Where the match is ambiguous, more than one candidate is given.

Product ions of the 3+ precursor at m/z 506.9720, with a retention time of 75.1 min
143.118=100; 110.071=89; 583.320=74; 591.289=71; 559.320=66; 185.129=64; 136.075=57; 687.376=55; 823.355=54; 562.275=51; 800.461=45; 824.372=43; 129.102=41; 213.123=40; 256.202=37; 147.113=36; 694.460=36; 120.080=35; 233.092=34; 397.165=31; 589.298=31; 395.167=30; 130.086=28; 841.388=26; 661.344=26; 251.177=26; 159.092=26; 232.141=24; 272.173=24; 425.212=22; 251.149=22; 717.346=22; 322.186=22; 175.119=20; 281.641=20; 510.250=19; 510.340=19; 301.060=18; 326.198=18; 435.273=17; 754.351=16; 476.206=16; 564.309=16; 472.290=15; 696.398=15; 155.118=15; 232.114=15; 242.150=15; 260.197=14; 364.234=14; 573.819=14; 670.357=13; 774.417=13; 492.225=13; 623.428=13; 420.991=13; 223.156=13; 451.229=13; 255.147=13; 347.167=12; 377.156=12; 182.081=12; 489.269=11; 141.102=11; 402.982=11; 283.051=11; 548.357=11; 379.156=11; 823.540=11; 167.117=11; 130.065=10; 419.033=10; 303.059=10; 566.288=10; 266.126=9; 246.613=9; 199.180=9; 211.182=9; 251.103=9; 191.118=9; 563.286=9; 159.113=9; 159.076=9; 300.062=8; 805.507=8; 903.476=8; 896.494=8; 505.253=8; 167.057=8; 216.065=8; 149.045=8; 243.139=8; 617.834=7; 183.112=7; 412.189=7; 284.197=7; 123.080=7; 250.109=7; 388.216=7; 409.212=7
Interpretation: (+26.02)-LKGSGNLEAIHIIK, highly likely, 85% or another sequence or form, less likely, 15%
Modified residues: an acetaldehyde adduct on the N-terminus
Error: +0.8 ppm
Intensity explained: 20%
Backbone bonds with an ion: 8 of 13
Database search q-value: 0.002
Neutral mass: 1517.894 Da
Order not shown by the fragments: L1-N6
Peak annotations:
y1	147.113
y2	260.197
y4	510.340
y5	623.428
y6	694.460
b6	583.320
b7	696.398
b9	896.494
b11++	573.819
y1-H2O	129.102
y1-NH3	130.086
y12-NH3++	617.834
b2-NH3	251.177
b6-NH3	566.288
Imm-H	110.071

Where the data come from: Enzymatic digestion was performed using trypsin. Fragmentation was carried out by HCD.